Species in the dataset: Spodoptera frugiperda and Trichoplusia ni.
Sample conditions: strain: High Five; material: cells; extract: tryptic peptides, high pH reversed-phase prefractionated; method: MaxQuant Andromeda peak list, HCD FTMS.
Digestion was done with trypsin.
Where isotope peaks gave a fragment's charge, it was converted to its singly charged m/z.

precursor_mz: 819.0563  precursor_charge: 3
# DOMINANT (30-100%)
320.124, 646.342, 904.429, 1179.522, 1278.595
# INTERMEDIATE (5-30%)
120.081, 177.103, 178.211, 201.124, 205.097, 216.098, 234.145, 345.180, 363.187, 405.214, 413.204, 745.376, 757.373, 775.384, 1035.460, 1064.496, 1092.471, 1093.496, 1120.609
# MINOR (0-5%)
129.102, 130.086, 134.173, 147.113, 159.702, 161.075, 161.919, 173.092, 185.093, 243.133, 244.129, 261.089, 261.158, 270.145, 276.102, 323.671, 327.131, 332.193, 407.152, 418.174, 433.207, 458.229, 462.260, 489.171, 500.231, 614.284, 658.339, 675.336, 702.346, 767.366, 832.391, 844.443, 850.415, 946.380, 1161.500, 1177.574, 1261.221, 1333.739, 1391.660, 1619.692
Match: GFDISSLESQIVSGMEEPSVESK - 99%
Chemical formula: C104H167N25O41S
Theoretical neutral mass: 2454.1472 Da
Error: -0.1 ppm
Explained intensity: 82%
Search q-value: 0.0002
From protein: Protein lava lamp-like (LOC113508037, A0A7E5X0V2)
Protein's organism: Trichoplusia ni
Measured neutral mass: 2454.147 Da
Order taken from the database: G1-F2, S5-Q10, P18-S19
Marked peaks: 120.081 (imm. F) | 129.102 (y1-H2O) | 130.086 (y1-NH3) | 147.113 (y1) | 173.092 (y3-H2O²⁺) | 177.103 (a2) | 185.093 (PS internal) | 201.124 (IS internal) | 205.097 (b2) | 216.098 (SQ internal) | 234.145 (y2) | 243.133 (LE internal) | 244.129 (VSG internal) | 261.089 (ME internal) | 276.102 (SGM internal) | 320.124 (b3) | 323.671 (y6²⁺) | 345.180 (y3-H2O) | 363.187 (y3) | 405.214 (a4) | 413.204 (EPSV internal) | 433.207 (b4) | 462.260 (y4) | 646.342 (y6) | 702.346 (b7-H2O) | 757.373 (y7-H2O) | 775.384 (y7) | 904.429 (y8) | 1035.460 (y9) | 1064.496 (b10) | 1092.471 (y10) | 1161.500 (y11-H2O) | 1177.574 (b11) | 1179.522 (y11) | 1278.595 (y12) | 1391.660 (y13)